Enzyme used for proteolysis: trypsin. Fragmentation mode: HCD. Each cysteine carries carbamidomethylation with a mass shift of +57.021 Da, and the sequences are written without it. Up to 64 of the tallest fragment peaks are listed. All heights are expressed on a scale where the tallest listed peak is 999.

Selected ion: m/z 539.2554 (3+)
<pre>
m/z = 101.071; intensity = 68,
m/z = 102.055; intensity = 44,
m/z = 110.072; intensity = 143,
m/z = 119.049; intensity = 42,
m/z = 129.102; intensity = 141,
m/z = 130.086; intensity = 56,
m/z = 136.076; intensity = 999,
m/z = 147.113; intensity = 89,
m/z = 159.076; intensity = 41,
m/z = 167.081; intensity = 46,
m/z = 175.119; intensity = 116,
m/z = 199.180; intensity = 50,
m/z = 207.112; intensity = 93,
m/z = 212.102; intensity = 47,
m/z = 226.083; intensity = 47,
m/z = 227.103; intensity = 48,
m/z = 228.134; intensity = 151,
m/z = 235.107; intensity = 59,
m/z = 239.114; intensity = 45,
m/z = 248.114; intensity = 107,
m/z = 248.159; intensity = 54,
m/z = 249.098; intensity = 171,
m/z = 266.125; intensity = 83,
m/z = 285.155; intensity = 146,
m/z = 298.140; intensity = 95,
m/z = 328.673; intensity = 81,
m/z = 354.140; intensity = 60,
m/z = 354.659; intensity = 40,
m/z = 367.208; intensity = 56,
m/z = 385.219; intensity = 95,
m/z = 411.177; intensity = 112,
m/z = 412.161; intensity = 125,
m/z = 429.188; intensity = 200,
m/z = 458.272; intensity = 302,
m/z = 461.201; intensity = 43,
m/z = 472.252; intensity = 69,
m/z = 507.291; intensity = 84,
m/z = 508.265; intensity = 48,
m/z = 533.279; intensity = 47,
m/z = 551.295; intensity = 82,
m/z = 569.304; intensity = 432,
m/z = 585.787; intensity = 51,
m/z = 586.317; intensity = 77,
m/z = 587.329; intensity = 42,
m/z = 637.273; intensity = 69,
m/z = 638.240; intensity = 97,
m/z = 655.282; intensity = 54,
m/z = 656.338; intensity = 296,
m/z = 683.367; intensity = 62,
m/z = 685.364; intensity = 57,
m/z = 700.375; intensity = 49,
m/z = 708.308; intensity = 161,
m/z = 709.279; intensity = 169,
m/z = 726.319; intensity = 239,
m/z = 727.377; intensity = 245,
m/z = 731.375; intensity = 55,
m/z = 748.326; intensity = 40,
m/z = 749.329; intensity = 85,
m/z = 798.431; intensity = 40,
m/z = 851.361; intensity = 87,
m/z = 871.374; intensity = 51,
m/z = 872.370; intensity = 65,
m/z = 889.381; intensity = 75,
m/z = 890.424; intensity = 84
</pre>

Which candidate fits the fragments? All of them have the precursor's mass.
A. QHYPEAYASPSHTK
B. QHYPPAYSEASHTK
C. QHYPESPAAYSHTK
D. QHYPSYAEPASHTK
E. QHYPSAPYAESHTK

A fits best. Matched b and y ions: 14 for A, 6 for B, 7 for C, 6 for D and 6 for E.

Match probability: 0.99
Peak identities: 147.113 = y1; 248.159 = y2; 385.219 = y3; 472.252 = y4; 569.304 = y5; 285.155 = y5 2+; 656.338 = y6; 328.673 = y6 2+; 727.377 = y7; 266.125 = b2; 429.188 = b3; 655.282 = b5; 726.319 = b6; 889.381 = b7; 129.102 = y1-H2O; 130.086 = y1-NH3; 367.208 = y3-H2O; 551.295 = y5-H2O; 248.114 = b2-H2O; 249.098 = b2-NH3; 411.177 = b3-H2O; 412.161 = b3-NH3; 637.273 = b5-H2O; 708.308 = b6-H2O; 354.659 = b6-H2O 2+; 871.374 = b7-H2O; 101.071 = a1; 159.076 = internal AS; 207.112 = internal AY-CO; 227.103 = internal PE; 235.107 = internal AY; 239.114 = internal HT; 298.140 = internal PEA; 461.201 = internal YPEA; 102.055 = immonium E; 110.072 = immonium H; 136.076 = immonium Y